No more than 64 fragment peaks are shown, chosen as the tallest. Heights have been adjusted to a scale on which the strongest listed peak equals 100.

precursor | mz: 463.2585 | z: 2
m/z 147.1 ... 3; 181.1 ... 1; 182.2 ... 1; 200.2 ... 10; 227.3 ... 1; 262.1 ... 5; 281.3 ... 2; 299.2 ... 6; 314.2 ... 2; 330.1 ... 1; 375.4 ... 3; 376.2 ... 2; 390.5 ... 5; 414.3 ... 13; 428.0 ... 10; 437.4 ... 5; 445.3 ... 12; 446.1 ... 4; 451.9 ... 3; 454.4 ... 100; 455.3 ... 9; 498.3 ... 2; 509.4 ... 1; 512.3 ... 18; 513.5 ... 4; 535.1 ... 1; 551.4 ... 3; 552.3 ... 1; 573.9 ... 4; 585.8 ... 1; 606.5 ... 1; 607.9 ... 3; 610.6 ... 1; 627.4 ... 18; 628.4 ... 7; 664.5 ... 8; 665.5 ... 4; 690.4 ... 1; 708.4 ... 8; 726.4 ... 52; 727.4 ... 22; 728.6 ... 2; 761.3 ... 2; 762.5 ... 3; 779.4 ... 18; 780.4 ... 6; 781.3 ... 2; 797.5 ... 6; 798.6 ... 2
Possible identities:
1) AKVDHLDK, 99%
Modified residues: none
Monoisotopic mass: 924.5029 Da
Precursor error: -0.5 ppm
Backbone bonds with an ion: 7 of 7
From protein: Protein TANC2 (TANC2, Q9HCD6)
Position in protein: 942-949
Protein's organism: Homo sapiens
Order not fixed by the main ion series: none
Annotation:
- 147.1: y1
- 262.1: y2
- 375.4: y3
- 512.3: y4
- 627.4: y5
- 726.4: y6
- 428.0: y7^2
- 200.2: b2
- 299.2: b3
- 414.3: b4
- 551.4: b5
- 664.5: b6
- 779.4: b7
- 708.4: y6-H2O
- 281.3: b3-H2O
- 762.5: b7-NH3
- 454.4: precursor-H2O^2
- 513.5: y4+i
- 552.3: b5+i
- 628.4: y5+i
- 665.5: b6+i
- 727.4: y6+i
- 780.4: b7+i

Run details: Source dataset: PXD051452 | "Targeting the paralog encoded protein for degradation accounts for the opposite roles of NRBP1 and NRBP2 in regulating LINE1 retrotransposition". organism=Homo sapiens. Peptides were generated by digestion with trypsin. Fragments were measured at unit resolution, so match them within 0.5 m/z.